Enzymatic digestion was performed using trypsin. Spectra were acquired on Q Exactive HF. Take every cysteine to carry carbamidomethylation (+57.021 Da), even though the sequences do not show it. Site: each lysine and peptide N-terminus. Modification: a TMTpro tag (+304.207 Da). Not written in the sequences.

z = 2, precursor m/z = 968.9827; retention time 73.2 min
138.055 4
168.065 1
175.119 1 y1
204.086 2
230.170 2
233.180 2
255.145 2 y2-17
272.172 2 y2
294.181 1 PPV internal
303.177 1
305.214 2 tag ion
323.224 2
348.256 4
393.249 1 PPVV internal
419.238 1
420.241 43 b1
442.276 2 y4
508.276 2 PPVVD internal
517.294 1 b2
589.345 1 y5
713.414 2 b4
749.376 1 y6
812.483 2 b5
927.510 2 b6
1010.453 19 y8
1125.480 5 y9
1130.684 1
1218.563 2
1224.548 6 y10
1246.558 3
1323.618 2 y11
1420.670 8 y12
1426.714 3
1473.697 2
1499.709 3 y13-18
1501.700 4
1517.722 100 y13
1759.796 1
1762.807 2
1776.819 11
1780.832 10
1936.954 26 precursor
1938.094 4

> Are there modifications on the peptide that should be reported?
No.

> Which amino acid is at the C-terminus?
R = arginine.

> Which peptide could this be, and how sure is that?
DPPVVDCTCFGLPR (prob. 99%)

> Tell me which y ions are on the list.
y1, y2, y4, y5, y6, y8, y9, y10, y11, y12 and y13.

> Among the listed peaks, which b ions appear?
b1, b2, b4, b5 and b6.

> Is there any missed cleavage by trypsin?
No missed sites.

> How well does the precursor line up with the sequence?
Error in ppm: +0.1 (calculated m/z 968.9826).